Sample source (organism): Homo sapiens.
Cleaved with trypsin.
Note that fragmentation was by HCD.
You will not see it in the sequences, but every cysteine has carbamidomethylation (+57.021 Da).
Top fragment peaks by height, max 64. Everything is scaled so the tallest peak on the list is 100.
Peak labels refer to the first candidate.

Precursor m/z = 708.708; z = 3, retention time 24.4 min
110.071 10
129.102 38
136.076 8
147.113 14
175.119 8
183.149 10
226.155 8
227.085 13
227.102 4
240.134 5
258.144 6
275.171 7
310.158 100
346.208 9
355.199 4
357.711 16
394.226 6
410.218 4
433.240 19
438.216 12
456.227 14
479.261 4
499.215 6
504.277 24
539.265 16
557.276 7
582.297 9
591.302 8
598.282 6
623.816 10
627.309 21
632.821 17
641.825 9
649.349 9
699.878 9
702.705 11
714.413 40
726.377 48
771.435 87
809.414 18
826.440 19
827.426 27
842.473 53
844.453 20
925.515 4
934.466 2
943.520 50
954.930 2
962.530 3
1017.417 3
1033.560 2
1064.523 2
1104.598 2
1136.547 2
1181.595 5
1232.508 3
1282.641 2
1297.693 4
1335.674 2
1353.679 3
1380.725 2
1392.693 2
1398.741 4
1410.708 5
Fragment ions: 771.435 -> y8, 842.473 -> y9, 943.520 -> y10, 726.377 -> b7, 714.413 -> y7, 129.102 -> y1-H2O, 827.426 -> b8, 504.277 -> y5, 627.309 -> b6, 433.240 -> y4, 809.414 -> b8-H2O, 632.821 -> b10-H2O^2+, 357.711 -> y7^2+, 539.265 -> int. TK(+226.08)T-H2O, 456.227 -> int. TK(+226.08), 147.113 -> y1, 438.216 -> int. TK(+226.08)-H2O, 702.705 -> precursor-H2O^3+, 582.297 -> b9-H2O^2+, 641.825 -> b10^2+, 346.208 -> y3, 699.878 -> y12^2+, 649.349 -> y11^2+, 226.155 -> b2, 591.302 -> b9^2+, 275.171 -> y2, 557.276 -> int. TK(+226.08)T, 258.144 -> y2-NH3, 598.282 -> int. PESNAV, 499.215 -> int. PESNA, 1410.708 -> b12, 1181.595 -> b9, 1297.693 -> y11, 925.515 -> y10-H2O, 227.102 -> int. PE, 355.199 -> b3, 1398.741 -> y12, 1353.679 -> b11, 1335.674 -> b11-H2O, 1282.641 -> b10, 1392.693 -> b12-H2O, 1380.725 -> y12-H2O
Top hit: KPESNAVTK(+226.08)TAGPIASAQK
ID confidence: 90%
Competing matches: none
PTMs: biotinylation on K9 | Matched intensity: 74% | Cleavages seen: 14 of 18 | Species: Homo sapiens | Neutral mass: 2123.102 Da